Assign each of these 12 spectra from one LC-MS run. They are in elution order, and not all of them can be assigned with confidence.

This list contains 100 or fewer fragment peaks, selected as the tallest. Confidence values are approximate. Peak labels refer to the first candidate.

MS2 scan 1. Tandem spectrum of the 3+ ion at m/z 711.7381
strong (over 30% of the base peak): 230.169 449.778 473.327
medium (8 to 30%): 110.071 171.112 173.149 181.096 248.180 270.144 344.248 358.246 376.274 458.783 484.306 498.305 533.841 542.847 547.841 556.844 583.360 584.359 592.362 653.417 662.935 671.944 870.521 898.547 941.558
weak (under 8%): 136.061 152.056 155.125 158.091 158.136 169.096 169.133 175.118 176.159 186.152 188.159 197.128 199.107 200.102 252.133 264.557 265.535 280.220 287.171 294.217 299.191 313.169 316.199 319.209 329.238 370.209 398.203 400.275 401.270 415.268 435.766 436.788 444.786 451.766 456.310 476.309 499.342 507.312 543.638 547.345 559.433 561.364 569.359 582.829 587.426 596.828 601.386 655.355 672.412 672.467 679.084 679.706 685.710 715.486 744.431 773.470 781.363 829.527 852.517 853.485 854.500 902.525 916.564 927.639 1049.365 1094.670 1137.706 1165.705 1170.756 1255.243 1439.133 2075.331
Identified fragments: 169.096 [internal-AP]; 169.133 [internal-PV-CO]; 171.112 [internal-VA]; 181.096 [internal-PT-H2O]; 197.128 [internal-PV]; 199.107 [internal-PT]; 200.102 [internal-AQ]; 230.169 [cleaved tag]; 252.133 [internal-APT-H2O]; 270.144 [internal-APT]; 294.217 [b1++]; 358.246 [b2++]; 376.274 [y1+]; 398.203 [internal-PTAQ]; 415.268 [b3++]; 435.766 [y6++]; 449.778 [b4-H3PO4++]; 473.327 [y2+]; 498.305 [b5-H3PO4++]; 547.841 [b6-H3PO4++]; 559.433 [a1+]; 583.360 [b7-H3PO4++]; 584.359 [y3-NH3+]; 587.426 [b1+]; 596.828 [b6++]; 601.386 [y3+]; 679.084 [p-H3PO4+++]; 715.486 [b2+]; 773.470 [y5+]; 829.527 [b3+]; 852.517 [y6-H2O+]; 870.521 [y6+]; 898.547 [b4-H3PO4+]; 941.558 [y7+]; 1094.670 [b6-H3PO4+]; 1165.705 [b7-H3PO4+]
Candidates:
  [TMT6plex]-K[TMT6plex]QNS[Phospho]PVAPTAQPK[TMT6plex] 0.99
Mass error: -1.8 ppm | Intensity explained: 55% | Order not shown by the fragments: S4-V6, T9-A10

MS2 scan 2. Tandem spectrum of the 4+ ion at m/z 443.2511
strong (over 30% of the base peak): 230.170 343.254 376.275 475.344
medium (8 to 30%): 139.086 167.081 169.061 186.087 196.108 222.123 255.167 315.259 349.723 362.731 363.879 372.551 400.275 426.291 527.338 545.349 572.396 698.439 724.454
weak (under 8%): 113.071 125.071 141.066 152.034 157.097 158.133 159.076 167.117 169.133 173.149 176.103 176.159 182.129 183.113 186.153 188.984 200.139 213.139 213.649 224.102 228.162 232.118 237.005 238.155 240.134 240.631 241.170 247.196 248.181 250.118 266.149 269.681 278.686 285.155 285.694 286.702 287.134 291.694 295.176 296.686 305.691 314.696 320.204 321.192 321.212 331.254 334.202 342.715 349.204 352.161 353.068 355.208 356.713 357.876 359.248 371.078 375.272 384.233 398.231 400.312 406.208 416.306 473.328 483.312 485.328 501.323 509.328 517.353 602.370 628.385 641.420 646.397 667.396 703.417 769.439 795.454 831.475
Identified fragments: 230.170 [cleaved tag]; 285.155 [internal-GQV]; 286.702 [y3++]; 287.134 [internal-TGQ]; 315.259 [a1+]; 321.212 [y4-H3PO4++]; 343.254 [b1+]; 359.248 [y1-NH3+]; 376.275 [y1+]; 416.306 [a2+]; 426.291 [b2-H2O+]; 475.344 [y2+]; 517.353 [a3+]; 527.338 [b3-H2O+]; 545.349 [b3+]; 572.396 [y3+]; 628.385 [b4-H2O+]; 641.420 [y4-H3PO4+]; 646.397 [b4+]; 703.417 [b5+]; 831.475 [b6+]
Candidates:
  [TMT6plex]-LTTTGQVTS[Phospho]PVK[TMT6plex] 0.98
Mass error: +0.6 ppm | Intensity explained: 46% | Order not shown by the fragments: V7-S9

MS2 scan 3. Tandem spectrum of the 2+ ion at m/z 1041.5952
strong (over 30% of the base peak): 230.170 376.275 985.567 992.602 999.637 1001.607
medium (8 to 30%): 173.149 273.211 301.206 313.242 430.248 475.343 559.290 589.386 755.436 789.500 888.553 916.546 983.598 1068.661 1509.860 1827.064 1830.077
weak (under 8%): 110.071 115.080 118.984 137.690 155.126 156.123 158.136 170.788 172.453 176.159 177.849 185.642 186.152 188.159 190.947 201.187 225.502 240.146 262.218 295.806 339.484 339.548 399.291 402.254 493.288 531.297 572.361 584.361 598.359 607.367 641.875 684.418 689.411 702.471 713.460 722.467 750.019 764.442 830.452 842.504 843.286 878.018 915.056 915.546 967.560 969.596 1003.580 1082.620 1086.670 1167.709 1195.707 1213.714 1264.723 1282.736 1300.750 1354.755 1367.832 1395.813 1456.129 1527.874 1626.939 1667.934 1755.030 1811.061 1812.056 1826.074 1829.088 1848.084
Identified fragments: 230.170 [cleaved tag]; 273.211 [a1+]; 301.206 [b1+]; 376.275 [y1+]; 402.254 [a2+]; 430.248 [b2+]; 475.343 [y2+]; 531.297 [a3+]; 559.290 [b3+]; 572.361 [y3-NH3+]; 589.386 [y3+]; 598.359 [b7-H3PO4++]; 641.875 [b8-H3PO4++]; 702.471 [y4+]; 713.460 [y9-H3PO4++]; 755.436 [b10-H3PO4++]; 789.500 [y5+]; 842.504 [y11-H3PO4++]; 888.553 [a4+]; 916.546 [b4+]; 985.567 [b5-H3PO4+]; 992.602 [p-H3PO4++]; 999.637 [y7+]; 1068.661 [y8-H3PO4+]; 1082.620 [b6-H3PO4+]; 1195.707 [b7-H3PO4+]; 1282.736 [b8-H3PO4+]; 1395.813 [b9-H3PO4+]; 1509.860 [b10-H3PO4+]
Candidates:
  [TMT6plex]-AEEK[TMT6plex]S[Phospho]PISINVK[TMT6plex] 0.99
Mass error: +0.8 ppm | Intensity explained: 65% | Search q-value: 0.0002 | Order not shown by the fragments: P6-I7

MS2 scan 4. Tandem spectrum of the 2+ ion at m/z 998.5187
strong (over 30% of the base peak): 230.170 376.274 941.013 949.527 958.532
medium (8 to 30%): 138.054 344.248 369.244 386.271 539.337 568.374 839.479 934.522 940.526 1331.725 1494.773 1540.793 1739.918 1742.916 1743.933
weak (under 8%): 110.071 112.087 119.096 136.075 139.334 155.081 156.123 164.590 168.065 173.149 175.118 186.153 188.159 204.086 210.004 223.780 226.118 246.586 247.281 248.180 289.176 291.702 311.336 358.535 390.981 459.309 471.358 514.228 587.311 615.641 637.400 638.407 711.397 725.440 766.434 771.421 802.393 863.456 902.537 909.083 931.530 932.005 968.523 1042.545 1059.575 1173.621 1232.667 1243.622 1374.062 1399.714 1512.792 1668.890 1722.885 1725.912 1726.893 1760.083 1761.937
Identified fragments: 112.087 [immonium R-NH3]; 136.075 [immonium Y]; 230.170 [cleaved tag]; 376.274 [y1+]; 386.271 [b1+]; 471.358 [a2+]; 539.337 [y2+]; 568.374 [b3-H3PO4+]; 587.311 [b8-H3PO4++]; 638.407 [y3+]; 725.440 [y4+]; 839.479 [y5+]; 949.527 [p-H3PO4++]; 968.523 [y6+]; 1059.575 [b7-H3PO4+]; 1173.621 [b8-H3PO4+]; 1399.714 [y10-H3PO4+]; 1512.792 [y11-H3PO4+]
Candidates:
  [TMT6plex]-RLS[Phospho]SQFENSVYK[TMT6plex] 0.60
  [TMT6plex]-RLSS[Phospho]QFENSVYK[TMT6plex] 0.35

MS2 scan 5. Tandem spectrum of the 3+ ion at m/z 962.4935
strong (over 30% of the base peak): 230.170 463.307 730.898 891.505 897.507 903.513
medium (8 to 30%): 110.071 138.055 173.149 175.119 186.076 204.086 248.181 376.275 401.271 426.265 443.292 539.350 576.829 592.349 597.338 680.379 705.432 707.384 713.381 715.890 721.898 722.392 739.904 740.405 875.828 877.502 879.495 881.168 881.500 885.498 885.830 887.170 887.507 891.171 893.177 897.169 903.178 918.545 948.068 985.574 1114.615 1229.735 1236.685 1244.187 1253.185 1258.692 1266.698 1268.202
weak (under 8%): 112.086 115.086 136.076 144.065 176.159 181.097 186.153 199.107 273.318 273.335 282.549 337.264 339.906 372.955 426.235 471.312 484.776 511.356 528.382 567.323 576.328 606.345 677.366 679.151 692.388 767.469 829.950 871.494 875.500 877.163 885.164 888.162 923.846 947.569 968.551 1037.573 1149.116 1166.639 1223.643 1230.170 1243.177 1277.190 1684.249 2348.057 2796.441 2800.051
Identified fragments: 112.086 [immonium R-NH3]; 230.170 [cleaved tag]; 376.275 [y1+]; 426.265 [b2-NH3+]; 443.292 [b2+]; 463.307 [y2+]; 484.776 [b7++]; 528.382 [a3+]; 539.350 [b3-NH3+]; 592.349 [y3+]; 597.338 [b9-H2O++]; 606.345 [b9++]; 705.432 [y4+]; 739.904 [b12-H3PO4++]; 740.405 [b12-H3PO4++ isotope]; 767.469 [b5+]; 918.545 [y6+]; 968.551 [b7+]; 1037.573 [b8-H2O+]
Candidates:
  [TMT6plex]-GRLPNNSSRPST[Phospho]PT[Phospho]INVLESK[TMT6plex] 0.50
  [TMT6plex]-GRLPNNSS[Phospho]RPST[Phospho]PTINVLESK[TMT6plex] 0.10
  [TMT6plex]-GRLPNNSS[Phospho]RPSTPT[Phospho]INVLESK[TMT6plex] 0.10
  [TMT6plex]-GRLPNNSSRPS[Phospho]T[Phospho]PTINVLESK[TMT6plex] 0.10
  another sequence or form 0.20

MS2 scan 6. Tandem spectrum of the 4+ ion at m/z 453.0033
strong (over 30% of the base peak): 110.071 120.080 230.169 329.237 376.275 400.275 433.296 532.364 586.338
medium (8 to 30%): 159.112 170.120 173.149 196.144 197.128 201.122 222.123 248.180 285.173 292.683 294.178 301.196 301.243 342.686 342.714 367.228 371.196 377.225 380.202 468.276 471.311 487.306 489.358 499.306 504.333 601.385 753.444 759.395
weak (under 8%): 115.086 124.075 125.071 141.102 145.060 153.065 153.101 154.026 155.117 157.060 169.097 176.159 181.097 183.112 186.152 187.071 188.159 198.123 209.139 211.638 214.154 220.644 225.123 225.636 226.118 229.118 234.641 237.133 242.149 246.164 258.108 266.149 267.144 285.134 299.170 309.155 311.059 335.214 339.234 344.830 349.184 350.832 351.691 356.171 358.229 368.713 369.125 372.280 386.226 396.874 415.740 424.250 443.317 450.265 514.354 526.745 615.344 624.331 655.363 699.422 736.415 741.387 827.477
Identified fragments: 230.169 [cleaved tag]; 258.108 [internal-AAD]; 292.683 [y3-NH3++]; 301.196 [y3++]; 301.243 [a1+]; 329.237 [b1+]; 342.714 [y4-H3PO4++]; 372.280 [a2+]; 376.275 [y1+]; 400.275 [b2+]; 443.317 [a3+]; 471.311 [b3+]; 487.306 [y2-NH3+]; 504.333 [y2+]; 586.338 [b4+]; 601.385 [y3+]; 699.422 [b5+]; 827.477 [b6+]
Candidates:
  [TMT6plex]-VAADLQLST[Phospho]PQK[TMT6plex] 0.85
  [TMT6plex]-VAADLQLS[Phospho]TPQK[TMT6plex] 0.10
Mass error: -0.5 ppm | Intensity explained: 43% | Order not shown by the fragments: L7-T9

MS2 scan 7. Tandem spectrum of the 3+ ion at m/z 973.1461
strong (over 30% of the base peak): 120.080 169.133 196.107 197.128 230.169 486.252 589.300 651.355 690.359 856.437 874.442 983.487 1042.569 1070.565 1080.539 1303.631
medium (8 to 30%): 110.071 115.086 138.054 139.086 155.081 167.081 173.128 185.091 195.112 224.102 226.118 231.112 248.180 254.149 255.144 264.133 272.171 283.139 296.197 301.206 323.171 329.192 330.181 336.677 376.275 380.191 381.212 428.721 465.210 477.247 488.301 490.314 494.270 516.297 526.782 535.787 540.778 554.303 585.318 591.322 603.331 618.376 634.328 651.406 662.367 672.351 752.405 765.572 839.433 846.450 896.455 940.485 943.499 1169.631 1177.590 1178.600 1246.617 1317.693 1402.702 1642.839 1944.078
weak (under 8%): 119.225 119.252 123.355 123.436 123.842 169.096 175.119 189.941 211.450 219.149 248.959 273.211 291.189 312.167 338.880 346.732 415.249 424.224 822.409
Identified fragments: 120.080 [immonium F]; 155.081 [internal-GP]; 167.081 [internal-SP-H2O]; 169.133 [internal-PV-CO]; 175.119 [y1+]; 185.091 [internal-SP]; 195.112 [internal-PP]; 197.128 [internal-PV]; 226.118 [internal-PQ]; 230.169 [cleaved tag]; 255.144 [y2-NH3+]; 272.171 [y2+]; 273.211 [a1+]; 283.139 [internal-PQG]; 296.197 [internal-PVV]; 301.206 [b1+]; 312.167 [y3-NH3+]; 323.171 [internal-PPQ]; 329.192 [y3+]; 380.191 [internal-PPQG]; 381.212 [internal-PSPV]; 415.249 [b3+]; 477.247 [internal-PPQGP]; 488.301 [a4+]; 516.297 [b4+]; 540.778 [y11++]; 554.303 [y5+]; 585.318 [b5-H2O+]; 589.300 [y12++]; 603.331 [b5+]; 634.328 [y6-NH3+]; 651.355 [y6+]; 662.367 [a6+]; 672.351 [b6-H2O+]; 690.359 [b6+]; 752.405 [y7+]; 822.409 [y8-NH3+]; 839.433 [y8+]; 846.450 [a8+]; 856.437 [b8-H2O+]; 874.442 [b8+]; 896.455 [y9+]; 940.485 [p-H3PO4+++]; 983.487 [y10+]; 1042.569 [a10+]; 1070.565 [b10+]; 1080.539 [y11+]; 1169.631 [b11+]; 1177.590 [y12+]; 1178.600 [y12+ isotope]; 1246.617 [y13-H3PO4+]; 1303.631 [y14-H3PO4+]; 1402.702 [y15-H3PO4+]
Candidates:
  [TMT6plex]-AGGTSSPSPVVFTVGS[Phospho]PPSGSTPPQGPR 0.99
Mass error: -1.9 ppm | Intensity explained: 73% | Order not shown by the fragments: P7-S8, P9-V10, F12-S16, P24-Q25

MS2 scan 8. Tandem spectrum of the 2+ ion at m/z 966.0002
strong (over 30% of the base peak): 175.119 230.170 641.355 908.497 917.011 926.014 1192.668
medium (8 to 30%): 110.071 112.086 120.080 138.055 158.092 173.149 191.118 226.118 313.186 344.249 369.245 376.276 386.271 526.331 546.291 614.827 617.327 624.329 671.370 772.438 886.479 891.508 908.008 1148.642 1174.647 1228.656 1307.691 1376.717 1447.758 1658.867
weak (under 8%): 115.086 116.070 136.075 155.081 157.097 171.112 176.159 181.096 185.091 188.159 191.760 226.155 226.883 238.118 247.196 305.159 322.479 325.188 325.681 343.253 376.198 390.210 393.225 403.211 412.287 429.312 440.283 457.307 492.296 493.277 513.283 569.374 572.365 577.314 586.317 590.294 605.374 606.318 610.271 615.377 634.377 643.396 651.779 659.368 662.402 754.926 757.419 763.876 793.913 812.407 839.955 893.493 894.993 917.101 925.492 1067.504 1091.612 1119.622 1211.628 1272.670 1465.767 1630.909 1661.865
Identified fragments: 112.086 [immonium R-NH3]; 120.080 [immonium F]; 158.092 [y1-NH3+]; 175.119 [y1+]; 230.170 [cleaved tag]; 305.159 [y2-NH3+]; 376.198 [y3-NH3+]; 386.271 [b1+]; 393.225 [y3+]; 429.312 [a2+]; 440.283 [b2-NH3+]; 457.307 [b2+]; 492.296 [y4+]; 526.331 [b3-H3PO4+]; 586.317 [b9-H3PO4++]; 605.374 [y5+]; 614.827 [b10-H3PO4++]; 641.355 [b4-H3PO4+]; 662.402 [y6+]; 671.370 [b11-H3PO4++]; 891.508 [y8+]; 917.011 [p-H3PO4++]; 1091.612 [y10+]; 1174.647 [y11-H2O+]; 1192.668 [y11+]; 1228.656 [b10-H3PO4+]; 1307.691 [y12+]; 1376.717 [y13-H3PO4+]; 1447.758 [y14-H3PO4+]
Candidates:
  [TMT6plex]-RAS[Phospho]DTSLTQGIVAFR 0.99
Mass error: -0.9 ppm | Intensity explained: 47% | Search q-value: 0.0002 | Order not shown by the fragments: S6-L7, T8-Q9, A13-F14

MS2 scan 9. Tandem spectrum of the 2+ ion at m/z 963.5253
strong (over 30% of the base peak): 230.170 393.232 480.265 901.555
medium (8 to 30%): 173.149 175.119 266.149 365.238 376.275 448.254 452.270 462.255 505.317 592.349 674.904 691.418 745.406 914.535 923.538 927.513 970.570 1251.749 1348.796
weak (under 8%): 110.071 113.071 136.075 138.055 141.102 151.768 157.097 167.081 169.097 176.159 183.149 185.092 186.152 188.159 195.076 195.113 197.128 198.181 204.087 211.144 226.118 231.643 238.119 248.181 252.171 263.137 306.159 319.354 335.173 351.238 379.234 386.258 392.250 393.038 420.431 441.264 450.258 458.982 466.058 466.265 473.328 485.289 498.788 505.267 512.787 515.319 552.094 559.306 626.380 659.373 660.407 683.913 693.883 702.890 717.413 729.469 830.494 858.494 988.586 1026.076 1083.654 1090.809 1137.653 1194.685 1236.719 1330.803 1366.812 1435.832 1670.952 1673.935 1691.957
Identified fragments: 136.075 [immonium Y]; 141.102 [internal-PA-CO]; 157.097 [internal-SP-CO]; 167.081 [internal-SP-H2O]; 169.097 [internal-PA]; 183.149 [internal-PL-CO]; 185.092 [internal-SP]; 195.113 [internal-PP]; 211.144 [internal-PL]; 230.170 [cleaved tag]; 266.149 [internal-PPA]; 365.238 [a1+]; 376.275 [y1+]; 379.234 [internal-PPAI]; 393.232 [b1+]; 452.270 [a2+]; 462.255 [b2-H2O+]; 480.265 [b2+]; 505.317 [y2+]; 559.306 [b3-H2O+]; 592.349 [y3+]; 626.380 [y10-H3PO4++]; 674.904 [y11-H3PO4++]; 691.418 [y4+]; 717.413 [a5+]; 745.406 [b5+]; 830.494 [a6+]; 858.494 [b6+]; 901.555 [y6+]; 914.535 [p-H3PO4++]; 927.513 [b7-H3PO4+]; 970.570 [y7-H3PO4+]; 1083.654 [y8-H3PO4+]; 1137.653 [b9-H3PO4+]; 1236.719 [b10-H3PO4+]; 1251.749 [y10-H3PO4+]; 1348.796 [y11-H3PO4+]; 1435.832 [y12-H3PO4+]
Candidates:
  [TMT6plex]-YSPPAIS[Phospho]PLVSEK[TMT6plex] 0.99
Mass error: +2.3 ppm | Intensity explained: 70% | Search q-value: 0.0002 | Order not shown by the fragments: P3-A5, P8-L9

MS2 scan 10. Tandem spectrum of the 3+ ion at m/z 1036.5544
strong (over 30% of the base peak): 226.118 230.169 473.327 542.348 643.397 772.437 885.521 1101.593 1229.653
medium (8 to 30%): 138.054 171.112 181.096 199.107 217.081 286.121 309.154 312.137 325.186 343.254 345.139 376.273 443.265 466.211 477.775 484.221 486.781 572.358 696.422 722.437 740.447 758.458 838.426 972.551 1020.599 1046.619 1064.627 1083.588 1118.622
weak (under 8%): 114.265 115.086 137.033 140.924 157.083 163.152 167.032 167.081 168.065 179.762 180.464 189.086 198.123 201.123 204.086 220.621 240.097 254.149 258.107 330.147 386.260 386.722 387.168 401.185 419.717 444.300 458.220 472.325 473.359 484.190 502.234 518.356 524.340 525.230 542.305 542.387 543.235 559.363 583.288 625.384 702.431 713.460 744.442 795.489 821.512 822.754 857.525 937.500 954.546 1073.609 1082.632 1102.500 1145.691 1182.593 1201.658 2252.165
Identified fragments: 230.169 [cleaved tag]; 376.273 [y1+]; 386.722 [y5++]; 443.265 [y6++]; 473.327 [y2+]; 477.775 [y7-H2O++]; 486.781 [y7++]; 542.348 [y3-H2O+]; 772.437 [y5+]; 885.521 [y6+]; 954.546 [y7-H2O+]; 972.551 [y7+]; 1083.588 [y8-H2O+]; 1101.593 [y8+]
Candidates:
  [TMT6plex]-AYERHVLLLGFT[Phospho]PLSESIPDSPK[TMT6plex] 0.45
  [TMT6plex]-AYERHVLLLGFTPLS[Phospho]ESIPDSPK[TMT6plex] 0.40
  another sequence or form 0.15

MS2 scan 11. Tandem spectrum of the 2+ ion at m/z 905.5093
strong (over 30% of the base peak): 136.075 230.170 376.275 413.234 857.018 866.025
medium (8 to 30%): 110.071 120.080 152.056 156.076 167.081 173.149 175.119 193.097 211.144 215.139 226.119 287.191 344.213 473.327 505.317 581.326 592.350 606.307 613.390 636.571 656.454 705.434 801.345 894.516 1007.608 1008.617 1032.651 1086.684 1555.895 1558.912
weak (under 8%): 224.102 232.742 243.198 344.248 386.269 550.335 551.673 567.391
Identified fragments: 230.170 [cleaved tag]; 287.191 [b1+]; 344.213 [b2+]; 376.275 [y1+]; 413.234 [b3-H3PO4+]; 505.317 [y2+]; 581.326 [b5-H3PO4+]; 592.350 [y3+]; 705.434 [y4+]; 894.516 [b8-H3PO4+]; 1007.608 [b9-H3PO4+]; 1032.651 [y7+]
Candidates:
  [TMT6plex]-GGS[Phospho]PAVTLLISEK[TMT6plex] 0.99
Mass error: -0.8 ppm | Intensity explained: 43% | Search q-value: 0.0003 | Order not shown by the fragments: S3-V6, T7-L9

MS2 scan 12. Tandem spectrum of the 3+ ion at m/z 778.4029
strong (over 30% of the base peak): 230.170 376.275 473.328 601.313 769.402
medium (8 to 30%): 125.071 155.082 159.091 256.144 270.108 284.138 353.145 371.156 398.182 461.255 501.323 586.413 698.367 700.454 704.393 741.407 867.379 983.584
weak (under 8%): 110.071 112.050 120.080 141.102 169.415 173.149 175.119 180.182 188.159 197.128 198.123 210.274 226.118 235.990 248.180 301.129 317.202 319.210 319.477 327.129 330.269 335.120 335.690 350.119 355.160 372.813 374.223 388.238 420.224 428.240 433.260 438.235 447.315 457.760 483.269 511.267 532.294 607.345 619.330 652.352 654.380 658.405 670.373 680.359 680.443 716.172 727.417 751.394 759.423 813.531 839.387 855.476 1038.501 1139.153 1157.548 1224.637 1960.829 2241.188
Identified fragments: 155.082 [internal-PG]; 159.091 [immonium W]; 226.118 [internal-APG]; 230.170 [cleaved tag]; 256.144 [internal-PW-CO]; 270.108 [internal-PGD]; 284.138 [internal-PW]; 301.129 [internal-WN]; 317.202 [b1+]; 371.156 [internal-PGDT]; 374.223 [b2+]; 376.275 [y1+]; 398.182 [internal-PWN]; 433.260 [a3+]; 461.255 [b3+]; 473.328 [y2+]; 511.267 [internal-LPWN]; 532.294 [b4+]; 586.413 [y3+]; 601.313 [b5-H3PO4+]; 698.367 [b6-H3PO4+]; 700.454 [y4+]; 769.402 [b7-H3PO4+]; 839.387 [a7+]; 867.379 [b7+]; 983.584 [y6+]; 1038.501 [b10-H3PO4+]
Candidates:
  [TMT6plex]-SGSAS[Phospho]PAPGDTLPWNLPK[TMT6plex] 0.99
Mass error: -0.1 ppm | Intensity explained: 68% | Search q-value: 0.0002 | Order not shown by the fragments: S5-A7, P8-L12, P13-W14

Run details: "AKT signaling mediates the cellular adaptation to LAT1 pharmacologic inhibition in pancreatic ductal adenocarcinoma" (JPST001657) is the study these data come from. Source species: Homo sapiens. The protein sample was treated with trypsin for digestion. The instrument used was Q Exactive.